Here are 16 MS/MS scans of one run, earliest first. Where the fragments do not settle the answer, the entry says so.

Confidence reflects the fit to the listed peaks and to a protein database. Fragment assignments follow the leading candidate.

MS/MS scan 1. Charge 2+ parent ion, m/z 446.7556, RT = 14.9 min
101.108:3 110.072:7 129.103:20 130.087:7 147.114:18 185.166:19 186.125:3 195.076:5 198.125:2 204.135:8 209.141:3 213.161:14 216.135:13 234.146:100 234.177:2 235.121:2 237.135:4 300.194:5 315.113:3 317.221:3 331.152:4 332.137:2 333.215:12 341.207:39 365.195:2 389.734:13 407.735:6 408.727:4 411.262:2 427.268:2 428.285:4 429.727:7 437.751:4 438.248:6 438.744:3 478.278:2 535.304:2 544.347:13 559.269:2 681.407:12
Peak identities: none
Likeliest peptide: none found

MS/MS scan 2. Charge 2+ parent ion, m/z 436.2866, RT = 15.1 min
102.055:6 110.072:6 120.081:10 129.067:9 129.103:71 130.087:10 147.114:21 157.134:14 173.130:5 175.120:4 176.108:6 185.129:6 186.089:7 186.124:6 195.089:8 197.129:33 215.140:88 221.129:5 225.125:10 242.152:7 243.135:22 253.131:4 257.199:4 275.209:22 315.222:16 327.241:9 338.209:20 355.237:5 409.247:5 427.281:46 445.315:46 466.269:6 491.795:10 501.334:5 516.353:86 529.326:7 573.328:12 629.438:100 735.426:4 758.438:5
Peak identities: 102.055 = a1; 129.067 = int(AG); 129.103 = y1-H2O; 130.087 = y1-NH3; 147.114 = y1; 157.134 = int(LA-CO); 185.129 = int(LA); 215.140 = a2; 225.125 = b2-H2O; 242.152 = int(LAG); 243.135 = b2; 257.199 = y2-H2O; 275.209 = y2; 315.222 = y6(2+); 338.209 = b3-H2O; 355.237 = int(ILAG); 409.247 = b4-H2O; 427.281 = p-H2O(2+); 445.315 = y4; 466.269 = b5-H2O; 516.353 = y5; 629.438 = y6
Likeliest peptide: EILAGIKK
ID confidence: high
PTMs: none | Order not shown by the fragments: E1-I2, G5-I6

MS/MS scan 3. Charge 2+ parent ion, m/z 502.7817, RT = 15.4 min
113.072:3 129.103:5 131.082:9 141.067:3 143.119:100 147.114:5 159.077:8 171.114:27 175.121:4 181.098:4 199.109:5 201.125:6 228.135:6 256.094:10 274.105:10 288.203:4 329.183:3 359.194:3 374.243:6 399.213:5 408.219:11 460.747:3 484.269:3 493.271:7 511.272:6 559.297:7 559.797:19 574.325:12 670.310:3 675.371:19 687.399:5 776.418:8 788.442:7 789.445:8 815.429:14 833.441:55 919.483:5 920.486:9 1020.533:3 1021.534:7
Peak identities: none
Likeliest peptide: no reliable match
A peptide near this m/z would explain some peaks: GIGTTAENLK, charge 2, m/z 502.28; its peaks: 147.114 = y1; 171.114 = b2; 228.135 = b3; 329.183 = b4; 374.243 = y3; 675.371 = y6; 776.418 = y7; 833.441 = y8

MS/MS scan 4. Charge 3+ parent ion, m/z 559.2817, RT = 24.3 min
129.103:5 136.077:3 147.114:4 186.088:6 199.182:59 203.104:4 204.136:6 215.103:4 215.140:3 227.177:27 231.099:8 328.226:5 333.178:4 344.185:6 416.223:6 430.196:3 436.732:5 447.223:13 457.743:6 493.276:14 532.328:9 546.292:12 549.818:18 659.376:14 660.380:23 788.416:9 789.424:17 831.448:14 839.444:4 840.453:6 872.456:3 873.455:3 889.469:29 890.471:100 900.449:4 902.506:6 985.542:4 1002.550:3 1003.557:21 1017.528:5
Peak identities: none
Likeliest peptide: unidentified
A peptide near this m/z would explain some peaks: ILTELVNEGK, charge 2, m/z 558.32; its peaks: 147.114 = y1; 204.136 = y2; 227.177 = b2; 328.226 = b3; 333.178 = y3; 447.223 = y4; 659.376 = y6; 788.416 = y7; 889.469 = y8; 1002.550 = y9

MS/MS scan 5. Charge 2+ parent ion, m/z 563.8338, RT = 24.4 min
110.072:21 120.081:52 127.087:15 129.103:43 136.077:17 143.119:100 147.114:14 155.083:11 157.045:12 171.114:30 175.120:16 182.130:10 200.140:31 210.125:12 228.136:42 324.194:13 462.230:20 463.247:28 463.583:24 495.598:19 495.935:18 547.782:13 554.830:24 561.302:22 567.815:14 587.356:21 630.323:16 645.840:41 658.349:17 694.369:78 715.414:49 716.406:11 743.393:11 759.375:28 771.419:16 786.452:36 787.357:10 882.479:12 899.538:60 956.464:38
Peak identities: 175.120 = y1; 200.140 = a2; 210.125 = b2-H2O; 228.136 = b2; 324.194 = b3-NH3; 554.830 = p-H2O(2+); 587.356 = y5; 715.414 = y7; 786.452 = y8; 899.538 = y9
Likeliest peptide: QVLAGAGIIER
ID confidence: high
PTMs: none | Order not shown by the fragments: Q1-V2, G5-A6, G7-E10

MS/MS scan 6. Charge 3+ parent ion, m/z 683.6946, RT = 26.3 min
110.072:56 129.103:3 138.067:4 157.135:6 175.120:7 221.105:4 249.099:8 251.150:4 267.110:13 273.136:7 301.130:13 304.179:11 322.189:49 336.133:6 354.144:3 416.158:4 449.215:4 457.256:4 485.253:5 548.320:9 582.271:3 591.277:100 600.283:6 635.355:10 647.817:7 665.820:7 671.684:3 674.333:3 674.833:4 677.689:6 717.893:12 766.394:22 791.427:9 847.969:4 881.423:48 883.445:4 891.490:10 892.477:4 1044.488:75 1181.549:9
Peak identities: none
Likeliest peptide: no confident match

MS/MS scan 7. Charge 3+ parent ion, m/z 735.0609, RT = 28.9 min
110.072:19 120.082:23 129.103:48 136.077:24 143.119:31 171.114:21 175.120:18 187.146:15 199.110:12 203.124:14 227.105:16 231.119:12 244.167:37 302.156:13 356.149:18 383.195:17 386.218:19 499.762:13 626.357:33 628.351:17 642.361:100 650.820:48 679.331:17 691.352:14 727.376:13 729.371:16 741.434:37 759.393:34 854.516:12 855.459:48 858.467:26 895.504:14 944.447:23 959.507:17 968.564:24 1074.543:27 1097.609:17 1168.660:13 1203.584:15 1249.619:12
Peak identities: 129.103 = y1-H2O; 143.119 = a2; 171.114 = b2; 244.167 = y2; 356.149 = int(PEE); 383.195 = int(PAVD); 626.357 = y6; 729.371 = p-NH3(3+); 855.459 = y9; 1249.619 = b14
Likeliest peptide: GLVSAGPGLAAPEEVGATPAVDPK
ID confidence: low

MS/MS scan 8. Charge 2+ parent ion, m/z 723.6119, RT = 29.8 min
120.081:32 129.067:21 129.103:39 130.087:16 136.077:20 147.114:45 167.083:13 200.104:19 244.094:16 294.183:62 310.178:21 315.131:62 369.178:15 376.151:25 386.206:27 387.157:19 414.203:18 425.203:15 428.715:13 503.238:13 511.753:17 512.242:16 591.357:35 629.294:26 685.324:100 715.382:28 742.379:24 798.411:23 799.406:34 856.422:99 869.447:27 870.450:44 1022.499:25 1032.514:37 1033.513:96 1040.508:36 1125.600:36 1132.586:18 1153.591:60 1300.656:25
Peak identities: none
Likeliest peptide: not identified

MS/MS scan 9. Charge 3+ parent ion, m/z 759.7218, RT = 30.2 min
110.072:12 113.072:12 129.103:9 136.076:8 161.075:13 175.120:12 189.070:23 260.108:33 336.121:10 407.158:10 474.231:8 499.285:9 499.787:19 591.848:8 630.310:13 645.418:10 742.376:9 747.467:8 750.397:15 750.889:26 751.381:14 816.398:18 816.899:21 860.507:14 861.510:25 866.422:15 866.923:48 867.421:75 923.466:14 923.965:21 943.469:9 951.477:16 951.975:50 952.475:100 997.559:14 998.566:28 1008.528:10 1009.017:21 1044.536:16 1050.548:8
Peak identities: 110.072 = Imm-H; 175.120 = y1; 1050.548 = y10
Likeliest peptide: QGLALTGETAADVPEHVIGDAGR
ID confidence: very low
Next best: GLHDEIVAEDIAEGYARYVR with an M+1 precursor [very low]
More than one peptide fits the precursor and some of the fragments.

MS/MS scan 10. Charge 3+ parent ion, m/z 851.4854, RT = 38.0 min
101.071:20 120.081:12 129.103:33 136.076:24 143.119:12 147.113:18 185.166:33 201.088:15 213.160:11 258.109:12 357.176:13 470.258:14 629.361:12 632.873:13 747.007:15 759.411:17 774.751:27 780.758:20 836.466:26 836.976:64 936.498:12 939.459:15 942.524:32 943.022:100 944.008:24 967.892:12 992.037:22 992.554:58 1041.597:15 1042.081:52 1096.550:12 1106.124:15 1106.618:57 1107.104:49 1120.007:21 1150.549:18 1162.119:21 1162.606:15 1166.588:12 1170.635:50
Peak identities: 101.071 = a1; 129.103 = y1-H2O; 147.113 = y1; 357.176 = int(GDAL); 470.258 = b4; 629.361 = y12(2+); 836.466 = b8-H2O; 942.524 = y19(2+); 1042.081 = y21(2+); 1106.618 = y22(2+)
Likeliest peptide: QVLEAKANSPSGLLLMGDALRALGK
ID confidence: low

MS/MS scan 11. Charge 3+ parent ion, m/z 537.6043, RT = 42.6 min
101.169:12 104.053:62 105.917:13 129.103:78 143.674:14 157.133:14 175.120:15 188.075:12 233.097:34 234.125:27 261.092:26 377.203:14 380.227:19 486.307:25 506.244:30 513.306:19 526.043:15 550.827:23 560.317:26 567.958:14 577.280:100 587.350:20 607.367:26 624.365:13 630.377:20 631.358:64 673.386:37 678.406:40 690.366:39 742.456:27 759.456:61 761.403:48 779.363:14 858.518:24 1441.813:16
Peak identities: 104.053 = Imm-M; 175.120 = y1; 234.125 = a2; 377.203 = y3; 506.244 = y4; 577.280 = y5; 690.366 = y6; 761.403 = y7; 779.363 = b7
Likeliest peptide: NFSTSELAALAEMAR
ID confidence: very high
PTMs: none | Order not shown by the fragments: N1-L7, M13-A14
Another precursor seems to contribute: MEEYLKAALEIVKAQASVR, charge 4, m/z 538.05; its peaks: 261.092 = b2; 560.317 = y5; 631.358 = y6; 759.456 = y7; 858.518 = y8

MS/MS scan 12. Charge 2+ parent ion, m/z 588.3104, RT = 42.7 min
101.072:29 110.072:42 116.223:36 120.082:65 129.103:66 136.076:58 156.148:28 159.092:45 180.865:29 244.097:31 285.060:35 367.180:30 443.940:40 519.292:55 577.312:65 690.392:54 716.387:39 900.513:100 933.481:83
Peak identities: none
Likeliest peptide: no confident match

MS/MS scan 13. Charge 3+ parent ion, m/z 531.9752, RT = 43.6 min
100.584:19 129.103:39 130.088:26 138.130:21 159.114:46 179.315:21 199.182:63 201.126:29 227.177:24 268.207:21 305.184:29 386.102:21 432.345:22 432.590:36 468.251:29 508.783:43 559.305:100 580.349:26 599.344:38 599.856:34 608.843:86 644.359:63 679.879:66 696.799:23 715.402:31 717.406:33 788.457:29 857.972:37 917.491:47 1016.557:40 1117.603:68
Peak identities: none
Likeliest peptide: unknown
A peptide near this m/z would explain some peaks: ILSVGEVAAAVTVEAHKFSAK, charge 4, m/z 532.55; its peaks: 227.177 = b2; 305.184 = y3; 580.349 = y5; 599.344 = b6; 717.406 = y6; 1016.557 = y9; 1117.603 = y10

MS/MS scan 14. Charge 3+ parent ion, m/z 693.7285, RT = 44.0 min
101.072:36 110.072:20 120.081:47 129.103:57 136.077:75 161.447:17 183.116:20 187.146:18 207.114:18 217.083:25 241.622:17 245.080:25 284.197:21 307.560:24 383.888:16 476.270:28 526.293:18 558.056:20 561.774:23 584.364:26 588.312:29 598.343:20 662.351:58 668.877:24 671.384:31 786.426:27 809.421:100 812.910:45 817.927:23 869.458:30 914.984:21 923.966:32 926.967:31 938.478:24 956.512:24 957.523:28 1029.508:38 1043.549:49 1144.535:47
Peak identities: 101.072 = Imm-Q; 671.384 = y7; 786.426 = y8; 956.512 = y10; 957.523 = y10 M+1; 1043.549 = y11
Likeliest peptide: AAQAAGLAVAVISGLDSPAVAAR
ID confidence: low

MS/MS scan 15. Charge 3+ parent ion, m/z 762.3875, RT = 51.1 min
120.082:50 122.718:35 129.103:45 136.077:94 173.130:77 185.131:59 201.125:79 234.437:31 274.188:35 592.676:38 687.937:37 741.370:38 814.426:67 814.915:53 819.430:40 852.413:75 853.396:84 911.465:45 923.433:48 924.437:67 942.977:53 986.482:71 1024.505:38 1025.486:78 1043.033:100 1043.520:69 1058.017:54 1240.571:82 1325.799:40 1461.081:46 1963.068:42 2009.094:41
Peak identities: none
Likeliest peptide: unknown

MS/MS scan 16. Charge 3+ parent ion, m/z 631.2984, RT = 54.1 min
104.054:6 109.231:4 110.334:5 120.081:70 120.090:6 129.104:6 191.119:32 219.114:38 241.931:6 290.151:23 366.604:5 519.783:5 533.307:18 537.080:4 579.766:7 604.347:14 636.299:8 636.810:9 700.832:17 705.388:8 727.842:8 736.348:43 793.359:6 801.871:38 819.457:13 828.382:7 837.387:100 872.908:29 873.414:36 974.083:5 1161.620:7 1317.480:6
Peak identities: none
Likeliest peptide: no peptide assigned

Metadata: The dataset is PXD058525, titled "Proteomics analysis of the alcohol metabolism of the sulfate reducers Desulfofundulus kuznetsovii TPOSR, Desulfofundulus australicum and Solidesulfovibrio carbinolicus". The sample: material: cells; genotype: wild type; treatment: electron donor: methanol; dose: 20 mM; medium: sulfate basal medium with cobalt and vitamin B12; time: mid-exponential phase. enzyme=trypsin. Note that the data were acquired on Orbitrap Exploris 480 with HCD fragmentation.